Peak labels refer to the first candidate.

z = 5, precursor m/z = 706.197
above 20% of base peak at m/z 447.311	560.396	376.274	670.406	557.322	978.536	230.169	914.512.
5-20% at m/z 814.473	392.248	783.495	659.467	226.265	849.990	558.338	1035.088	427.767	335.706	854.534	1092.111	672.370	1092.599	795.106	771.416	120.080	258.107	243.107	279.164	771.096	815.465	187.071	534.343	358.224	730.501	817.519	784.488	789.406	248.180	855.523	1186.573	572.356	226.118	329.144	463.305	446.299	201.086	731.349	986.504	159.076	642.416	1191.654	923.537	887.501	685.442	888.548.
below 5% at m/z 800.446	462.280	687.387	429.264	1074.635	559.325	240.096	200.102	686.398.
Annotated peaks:
- int. AS, 159.076
- int. GE, 187.071
- int. AQ, 200.102
- int. EA, 201.086
- cleaved tag, 230.169
- int. EQ-H2O, 240.096
- int. NQ, 243.107
- int. EQ, 258.107
- int. AEQ, 329.144
- b1, 358.224
- y1, 376.274
- b2, 429.264
- y2, 447.311
- b3, 557.322
- y3, 560.396
- a4, 642.416
- y4, 659.467
- b4, 670.406
- int. K(+229.16)AEQ, 686.398
- int. EAEK(+229.16), 687.387
- y5, 730.501
- b5, 783.495
- b11++, 814.473
- b12++, 849.990
- b6, 854.534
- b13++, 914.512
- b14++, 978.536
- b15++, 1035.088
- y9, 1074.635
- b16++, 1092.111
- b18++, 1191.654
Sequence: (+229.16)-QAQILASEAEK(+229.16)AEQINQAAGEASAVLAK(+229.16)
Confidence: high
PTMs: a TMT 6/10/11-plex tag on the N-terminus, a TMT 6/10/11-plex tag on K11 and a TMT 6/10/11-plex tag on K28 | Calculated mass: 3525.9611 Da | Intensity explained: 69% | Backbone bonds with an ion: 19 of 27 | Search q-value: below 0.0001 | Protein: Stomatin-like protein 2, mitochondrial (STOML2, Q9UJZ1) | Residues: 223-250 | Protein's organism: Homo sapiens | Order not shown by the fragments: S7-K11, Q17-A18, G20-S23

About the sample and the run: Source organism: Homo sapiens. The sample: strain: SaOS-2; material: osteosarcoma cells; tmt mix: MST4 overexpression and empty vector control, three replicates each. The peptides result from digestion with trypsin. Data were collected with HCD fragmentation on Orbitrap Fusion.